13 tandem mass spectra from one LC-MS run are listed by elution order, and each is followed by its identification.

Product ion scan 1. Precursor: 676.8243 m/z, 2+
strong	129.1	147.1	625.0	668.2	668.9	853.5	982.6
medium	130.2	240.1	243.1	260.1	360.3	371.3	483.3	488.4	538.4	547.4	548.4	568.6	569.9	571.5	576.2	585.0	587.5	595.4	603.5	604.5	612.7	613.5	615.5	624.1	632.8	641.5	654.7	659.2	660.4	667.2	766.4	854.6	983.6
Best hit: AGNQESYDKNVK
Match probability: 99%
Also possible: nothing close
Marked peaks: y1 +K 147.1, y3 +NV 360.3, y4 +K 488.4, y5 +D 603.5, y6 +Y 766.4, y7 +S 853.5, y8 +E 982.6, y11 2+ +GNQ 641.5, b2 +AG 129.1, b3 +N 243.1, b4 +Q 371.3, b5-NH3 483.3, p-H2O 2+ 668.2, y7 13C 854.6, y8 13C 983.6

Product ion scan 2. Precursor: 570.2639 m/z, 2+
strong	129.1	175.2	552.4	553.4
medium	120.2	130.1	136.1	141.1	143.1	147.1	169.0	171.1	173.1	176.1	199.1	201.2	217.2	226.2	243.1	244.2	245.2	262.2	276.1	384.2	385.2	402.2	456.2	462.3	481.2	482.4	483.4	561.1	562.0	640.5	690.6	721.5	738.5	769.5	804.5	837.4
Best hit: TGENYIAEDK
Match probability: 90%
Also possible: nothing close
Marked peaks: y1 +K 147.1, y2 +D 262.2, y4 +AE 462.3, y6 +YI 738.5, b4 402.2, y1-H2O 129.1, b2-H2O 141.1, b4-H2O 384.2, b4-NH3 385.2, p-H2O 2+ 561.1, immonium Y 136.1

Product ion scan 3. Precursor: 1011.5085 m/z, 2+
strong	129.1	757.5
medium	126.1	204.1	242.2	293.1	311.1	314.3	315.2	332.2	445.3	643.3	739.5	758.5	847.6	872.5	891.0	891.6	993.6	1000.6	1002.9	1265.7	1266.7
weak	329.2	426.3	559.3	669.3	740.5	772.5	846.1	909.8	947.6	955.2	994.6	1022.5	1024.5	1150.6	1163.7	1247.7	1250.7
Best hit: LKSAQDESYKDPTNLQGK
Match probability: 99%
Also possible: nothing close
Marked peaks: y2 +GK 204.1, y3 +Q 332.2, y4 +L 445.3, y5 +N 559.3, y7 +PT 757.5, y8 +D 872.5, y9 +K 1000.6, y10 +Y 1163.7, y11 +S 1250.7, y15 2+ 847.6, y16 2+ +S 891.0, y17 2+ +K 955.2, b2 +LK 242.2, b3 +S 329.2, b6 +AQD 643.3, b7 +E 772.5, b9 +SY 1022.5, b10 +K 1150.6, b11 +D 1265.7, b15 2+ 846.1, y1-H2O 129.1, y3-H2O 314.3, y3-NH3 315.2, b3-H2O 311.1, b11-H2O 1247.7, y7 13C 758.5, b11 13C 1266.7

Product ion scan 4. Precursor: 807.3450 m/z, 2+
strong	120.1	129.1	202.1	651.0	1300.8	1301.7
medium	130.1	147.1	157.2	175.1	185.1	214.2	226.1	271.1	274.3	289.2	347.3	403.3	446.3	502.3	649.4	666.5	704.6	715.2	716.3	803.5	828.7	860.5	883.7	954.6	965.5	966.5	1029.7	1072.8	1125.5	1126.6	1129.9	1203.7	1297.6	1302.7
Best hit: TSQGDC(cam)SNDFVEVR
Match probability: 99%
Also possible: nothing close
Marked peaks: y1 +R 175.1, y2 +V 274.3, y3 +E 403.3, y4 +V 502.3, y8 965.5, y9 +C(cam) 1125.5, y11 +GD 1297.6, y1-H2O 157.2, y7-H2O 860.5, y12-H2O 2+ 704.6, a3 289.2, immonium F 120.1, y9 13C 1126.6

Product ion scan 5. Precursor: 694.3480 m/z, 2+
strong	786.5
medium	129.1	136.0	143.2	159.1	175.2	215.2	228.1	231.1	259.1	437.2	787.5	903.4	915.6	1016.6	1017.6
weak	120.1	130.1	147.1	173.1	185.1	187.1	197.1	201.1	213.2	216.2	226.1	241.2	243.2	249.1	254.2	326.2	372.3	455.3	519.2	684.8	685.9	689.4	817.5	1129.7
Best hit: EEITEPAVC(cam)ALR
Match probability: 99%
Also possible: nothing close
Marked peaks: y1 +R 175.2, y4 +C(cam)AL 519.2, y6 +AV 689.4, y7 +P 786.5, y8 +E 915.6, y9 +T 1016.6, y10 +I 1129.7, b2 +EE 259.1, b3 +I 372.3, b2-H2O 241.2, b4-H2O 455.3, a2 231.1, y7 13C 787.5, y9 13C 1017.6

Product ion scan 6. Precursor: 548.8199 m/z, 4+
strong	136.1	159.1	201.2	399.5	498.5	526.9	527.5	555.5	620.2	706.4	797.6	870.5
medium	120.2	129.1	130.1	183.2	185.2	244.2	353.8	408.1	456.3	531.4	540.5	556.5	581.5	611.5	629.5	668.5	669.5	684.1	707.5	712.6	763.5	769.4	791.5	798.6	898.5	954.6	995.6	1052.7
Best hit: KDVLVITGGAWGPTPAAAALRK
Match probability: 99%
Also possible: nothing close
Marked peaks: y6 629.5, y8 +PA 797.6, y8 2+ 399.5, y9 +T 898.5, y10 +P 995.6, y10 2+ 498.5, y11 +G 1052.7, y11 2+ 526.9, y12 2+ +W 620.2, y14 2+ +GA 684.1, y15 2+ +G 712.6, b2 +KD 244.2, b4 +VL 456.3, b5 +V 555.5, b6 +I 668.5, b7 +T 769.4, b10 +GGA 954.6, y1-H2O 129.1, immonium W 159.1, b5 13C 556.5, y8 13C 798.6

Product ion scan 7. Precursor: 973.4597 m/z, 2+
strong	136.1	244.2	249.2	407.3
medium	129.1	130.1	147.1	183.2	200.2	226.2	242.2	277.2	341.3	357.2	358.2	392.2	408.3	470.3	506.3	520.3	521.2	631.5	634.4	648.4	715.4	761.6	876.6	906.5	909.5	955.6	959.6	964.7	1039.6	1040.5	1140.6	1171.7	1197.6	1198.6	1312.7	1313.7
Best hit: IYDNQDGTYDIQIYPK
Match probability: 99%
Also possible: nothing close
Marked peaks: y1 +K 147.1, y2 +P 244.2, y3 +Y 407.3, y4 +I 520.3, y5 +Q 648.4, y6 +I 761.6, y7 +D 876.6, y8 +Y 1039.6, y9 +T 1140.6, y10 +G 1197.6, y11 +D 1312.7, b2 +IY 277.2, b3 +D 392.2, b4 +N 506.3, b5 +Q 634.4, y1-H2O 129.1, y2-H2O 226.2, y5-NH3 631.5, a2 249.2, p-H2O 2+ 964.7, immonium Y 136.1, y3 13C 408.3, y8 13C 1040.5, y10 13C 1198.6, y11 13C 1313.7

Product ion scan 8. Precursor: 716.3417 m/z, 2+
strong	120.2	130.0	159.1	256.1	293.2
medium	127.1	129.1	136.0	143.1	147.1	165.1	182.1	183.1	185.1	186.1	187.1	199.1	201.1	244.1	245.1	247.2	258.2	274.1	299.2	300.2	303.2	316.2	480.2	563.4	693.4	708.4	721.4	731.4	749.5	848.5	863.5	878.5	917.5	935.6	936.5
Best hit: GSEVGKYTLWEY
Match probability: 90%
Also possible: nothing close
Marked peaks: y1 +Y 182.1, b3 +GSE 274.1, b7 721.4, b9 +TL 935.6, b2-H2O 127.1, b3-H2O 256.1, b9-H2O 917.5, y5-H2O or a7 693.4, immonium Y 136.0, immonium W 159.1, b9 13C 936.5

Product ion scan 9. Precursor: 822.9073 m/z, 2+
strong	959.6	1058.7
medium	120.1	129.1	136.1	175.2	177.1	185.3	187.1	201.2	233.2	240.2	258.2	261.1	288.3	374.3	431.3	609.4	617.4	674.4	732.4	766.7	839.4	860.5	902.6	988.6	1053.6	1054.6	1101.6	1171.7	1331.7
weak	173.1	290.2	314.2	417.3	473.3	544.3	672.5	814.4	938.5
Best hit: (ac)-ASLDDLQKDAEEIR
Match probability: 99%
Also possible: nothing close
Marked peaks: y1 +R 175.2, y2 +I 288.3, y3 +E 417.3, y5 +AE 617.4, y6 +D 732.4, y7 +K 860.5, y8 +Q 988.6, y9 +L 1101.6, y11 +DD 1331.7, y13 2+ +SL 766.7, b2 +(ac)-AS 201.2, b3 +L 314.2, b5 +DD 544.3, a2 173.1

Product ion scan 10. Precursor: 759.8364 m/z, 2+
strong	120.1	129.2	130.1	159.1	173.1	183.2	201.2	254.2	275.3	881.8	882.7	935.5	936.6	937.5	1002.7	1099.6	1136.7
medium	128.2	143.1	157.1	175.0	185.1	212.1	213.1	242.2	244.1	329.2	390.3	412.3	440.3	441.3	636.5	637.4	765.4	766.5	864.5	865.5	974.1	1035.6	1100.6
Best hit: GDC(cam)SPDFFTVFAR
Match probability: 90%
Also possible: nothing close
Marked peaks: y1 +R 175.0, y8 1002.7, y9 +P 1099.6, b2 +GD 173.1, y1-H2O 157.1, immonium F 120.1, y9 13C 1100.6

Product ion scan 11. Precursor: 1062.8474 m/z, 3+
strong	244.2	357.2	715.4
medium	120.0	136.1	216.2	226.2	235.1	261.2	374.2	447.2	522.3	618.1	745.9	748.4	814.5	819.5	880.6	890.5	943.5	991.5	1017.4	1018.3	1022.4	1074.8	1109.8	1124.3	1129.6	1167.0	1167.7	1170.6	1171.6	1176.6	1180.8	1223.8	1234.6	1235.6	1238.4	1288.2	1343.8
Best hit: FSVSYQDLVDSGLTLAGQAPDDAAKDTM(ox)VR
Match probability: 90%
Also possible: nothing close
Marked peaks: y4 522.3, y11 1234.6, y11 2+ 618.1, y14 2+ +GQA 745.9, y20 2+ 1017.4, y21 2+ +D 1074.8, y22 2+ +V 1124.3, y23 2+ +L 1180.8, y24 2+ +D 1238.4, b2 +FS 235.1, y6-NH3 748.4, y7-NH3 819.5, y8-NH3 890.5, b23-H2O 2+ 1167.0, y9 or b9-NH3 1022.4, immonium F 120.0, immonium Y 136.1, y11 13C 1235.6

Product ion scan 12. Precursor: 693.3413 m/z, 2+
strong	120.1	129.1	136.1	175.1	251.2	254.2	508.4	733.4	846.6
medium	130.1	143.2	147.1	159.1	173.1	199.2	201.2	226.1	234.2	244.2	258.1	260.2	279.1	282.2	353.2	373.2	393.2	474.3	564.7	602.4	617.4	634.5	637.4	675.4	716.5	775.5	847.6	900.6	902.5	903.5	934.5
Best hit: DYNFIMQLVDK
Match probability: 99%
Also possible: nothing close
Marked peaks: y1 +K 147.1, y4 +LVD 474.3, y5 +Q 602.4, y6 +M 733.4, y7 +I 846.6, b2 +DY 279.1, b3 +N 393.2, y1-H2O 129.1, a2 251.2, immonium F 120.1, immonium Y 136.1, y7 13C 847.6

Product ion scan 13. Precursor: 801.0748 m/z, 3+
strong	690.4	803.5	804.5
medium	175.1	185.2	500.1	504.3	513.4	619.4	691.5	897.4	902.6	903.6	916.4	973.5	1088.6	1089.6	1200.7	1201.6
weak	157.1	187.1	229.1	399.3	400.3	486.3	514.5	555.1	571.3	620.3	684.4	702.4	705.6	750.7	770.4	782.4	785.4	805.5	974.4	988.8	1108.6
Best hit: LAITNPTADTSDIDAVIADLSER
Match probability: 99%
Also possible: nothing close
Marked peaks: y1 +R 175.1, y4 +LSE 504.3, y5 +D 619.4, y6 +A 690.4, y7 +I 803.5, y8 +V 902.6, y9 +A 973.5, y10 +D 1088.6, y13 2+ +SDI 702.4, b2 +LA 185.2, b4 +IT 399.3, b5 +N 513.4, b8 +PTA 782.4, b9 +D 897.4, b12 +TSD 1200.7, b15 2+ +IDA 750.7, y4-H2O 486.3, y7-H2O 785.4, y1-H2O or a2 157.1, y5 13C 620.3, y6 13C 691.5, y7 13C 804.5, y8 13C 903.6, y9 13C 974.4, y10 13C 1089.6

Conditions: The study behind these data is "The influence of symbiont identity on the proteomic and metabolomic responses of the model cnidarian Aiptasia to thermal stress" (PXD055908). The sample derives from Exaiptasia diaphana. Host fraction separated from symbionts by centrifugation, freeze-dried; proteins from metabolite-extraction pellet by filter-aided prep (SDC, reduction, alkylation, trypsin), C18 desalting; nanoLC C18 gradient, Orbitrap Fusion Lumos DDA top-20 HCD, ion-trap MS2. Experimental condition: material: host tissue fraction (symbionts removed). Proteins were proteolysed with trypsin. How were the spectra acquired? On Orbitrap Fusion Lumos, using HCD. Low-resolution MS/MS; allow 0.5 m/z on fragment masses.